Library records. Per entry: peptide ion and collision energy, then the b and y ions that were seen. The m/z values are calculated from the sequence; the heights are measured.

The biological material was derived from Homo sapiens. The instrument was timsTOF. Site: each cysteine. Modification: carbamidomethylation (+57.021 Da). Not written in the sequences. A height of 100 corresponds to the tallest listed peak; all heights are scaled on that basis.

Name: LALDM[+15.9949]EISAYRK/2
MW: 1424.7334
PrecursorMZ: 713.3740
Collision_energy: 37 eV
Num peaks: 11
298.2125 61 b3
413.2395 100 b4
466.2773 67 y3
537.3143 59 y4
624.3464 82 y5
737.4304 44 y6
866.4730 65 y7
889.4335 76 b8
1013.5084 49 y8
1128.5354 33 y9
1241.6195 78 y10

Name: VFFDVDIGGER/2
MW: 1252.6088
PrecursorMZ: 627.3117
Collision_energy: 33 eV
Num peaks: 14
247.1441 30 b2
304.1616 14 y2
361.1830 13 y3
394.2125 10 b3
418.2045 37 y4
509.2395 49 b4
531.2885 54 y5
608.3079 23 b5
646.3155 81 y6
723.3348 38 b6
745.3839 90 y7
860.4108 97 y8
1007.4792 100 y9
1154.5476 20 y10

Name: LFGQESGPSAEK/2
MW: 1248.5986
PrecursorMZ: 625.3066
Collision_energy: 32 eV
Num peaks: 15
261.1598 36 b2
318.1812 15 b3
347.1925 18 y3
434.2245 22 y4
531.2773 29 y5
575.2824 29 b5
588.2988 23 y6
662.3144 18 b6
675.3308 46 y7
719.3359 8 b7
804.3734 47 y8
932.4319 17 y9
989.4534 100 y10
1103.5004 21 b11
1136.5219 12 y11

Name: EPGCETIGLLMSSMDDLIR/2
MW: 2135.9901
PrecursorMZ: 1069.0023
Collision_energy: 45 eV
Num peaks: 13
516.3140 55 y4
631.3409 60 y5
762.3815 42 y6
787.3291 92 b7
844.3505 48 b8
849.4135 82 y7
936.4455 31 y8
957.4346 53 b9
1067.4860 73 y9
1070.5187 100 b10
1180.5701 33 y10
1293.6542 27 y11
1350.6755 29 y12

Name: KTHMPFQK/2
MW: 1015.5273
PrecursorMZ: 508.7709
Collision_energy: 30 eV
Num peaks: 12
230.1499 29 b2
275.1714 42 y2
367.2088 74 b3
422.2398 56 y3
498.2493 100 b4
519.2925 63 y4
595.3021 79 b5
650.3331 45 y5
742.3705 33 b6
787.3920 47 y6
870.4291 50 b7
888.4396 72 y7

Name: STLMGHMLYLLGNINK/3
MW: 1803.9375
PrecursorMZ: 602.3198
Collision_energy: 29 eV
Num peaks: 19
261.1557 60 y2
374.2398 25 y3
488.2827 38 y4
517.7435 100 b9²⁺
545.3042 40 y5
627.2919 96 b6
658.3632 33 y11²⁺
658.3882 74 y6
686.8739 52 y12²⁺
752.3942 65 y13²⁺
758.3324 40 b7
771.4723 92 y7
808.9362 45 y14²⁺
871.4164 75 b8
934.5356 65 y8
1034.4797 44 b9
1047.6198 29 y9
1178.6602 28 y10
1317.6694 20 b12

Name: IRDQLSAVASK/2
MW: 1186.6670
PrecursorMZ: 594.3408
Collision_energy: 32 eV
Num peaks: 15
234.1448 99 y2
305.1819 74 y3
385.2194 49 b3
404.2504 58 y4
475.2875 62 y5
513.2780 65 b4
562.3195 49 y6
626.3621 69 b5
675.4036 41 y7
713.3940 38 b6
784.4312 100 b7
883.4996 75 b8
918.4891 56 y9
954.5367 96 b9
1041.5687 56 b10

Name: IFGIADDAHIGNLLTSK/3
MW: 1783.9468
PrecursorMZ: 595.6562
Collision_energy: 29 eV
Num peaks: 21
261.1598 52 b2
318.1812 38 b3
335.1925 42 y3
448.2766 35 y4
491.7876 77 y9²⁺
527.3062 90 y10²⁺
584.8196 100 y11²⁺
612.8040 68 b12²⁺
669.3461 46 b13²⁺
675.4036 24 y6
677.8517 76 y13²⁺
732.3563 48 b7
732.4250 39 y7
734.3937 62 y14²⁺
762.9045 82 y15²⁺
836.4387 66 y16²⁺
845.5091 30 y8
940.4523 32 b9
982.5680 51 y9
1053.6051 16 y10
1283.6591 37 y12